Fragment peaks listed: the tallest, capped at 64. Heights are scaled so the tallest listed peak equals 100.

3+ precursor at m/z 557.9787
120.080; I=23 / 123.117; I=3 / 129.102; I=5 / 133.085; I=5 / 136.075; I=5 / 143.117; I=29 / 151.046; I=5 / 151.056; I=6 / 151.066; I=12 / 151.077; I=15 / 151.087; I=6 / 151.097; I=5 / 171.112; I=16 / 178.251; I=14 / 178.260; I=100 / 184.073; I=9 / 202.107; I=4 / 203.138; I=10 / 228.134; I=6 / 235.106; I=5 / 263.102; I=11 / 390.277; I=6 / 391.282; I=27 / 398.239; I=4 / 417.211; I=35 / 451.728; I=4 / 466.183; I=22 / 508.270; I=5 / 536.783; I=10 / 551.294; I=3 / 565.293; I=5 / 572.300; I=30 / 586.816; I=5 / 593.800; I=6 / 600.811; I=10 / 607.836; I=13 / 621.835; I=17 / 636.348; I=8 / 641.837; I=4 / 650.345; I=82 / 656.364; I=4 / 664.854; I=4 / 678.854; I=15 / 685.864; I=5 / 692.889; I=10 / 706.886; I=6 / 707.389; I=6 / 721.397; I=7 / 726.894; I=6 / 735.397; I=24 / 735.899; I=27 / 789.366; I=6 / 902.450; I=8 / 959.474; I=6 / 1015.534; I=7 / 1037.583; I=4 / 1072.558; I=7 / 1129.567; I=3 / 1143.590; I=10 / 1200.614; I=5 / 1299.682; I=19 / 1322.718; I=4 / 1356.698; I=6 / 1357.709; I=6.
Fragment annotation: 203.14 (y2+), 263.10 (b2+), 789.37 (b6+), 902.45 (b7+), 451.73 (b7++), 1015.53 (b8+), 508.27 (b8++), 1072.56 (b9+), 536.78 (b9++), 1143.59 (b10+), 572.30 (b10++), 621.84 (b11++), 1299.68 (b12+), 650.35 (b12++), 706.89 (b13++), 735.40 (b14++), 641.84 (b12-NH3++), 235.11 (a2+), 228.13 (int GAV), 120.08 (Imm-F), 707.39 (b13++ isotope), 735.90 (b14++ isotope)
Likeliest peptide: FDNKFHIIGAVGIGIA 0.99
Chemical formula: C79H122N20O20; Theoretical neutral mass: 1670.9144 Da; Share of listed intensity explained: 41%; Bonds covered: 10 of 15; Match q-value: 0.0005; Organism: Homo sapiens; Residues whose order the peaks leave open: F1-D2, N3-H6, I15-A16

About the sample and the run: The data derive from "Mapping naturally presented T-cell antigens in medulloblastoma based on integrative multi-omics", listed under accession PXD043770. Sample source (organism): Homo sapiens. Sample conditions: material: brain tumor tissue; clinical group: medulloblastoma; extract: HLA class II immunoprecipitation (Tü39 and L243). The peptides under study were measured in the absence of a protease digestion step. Note that the data were acquired on Orbitrap Fusion Lumos with HCD fragmentation.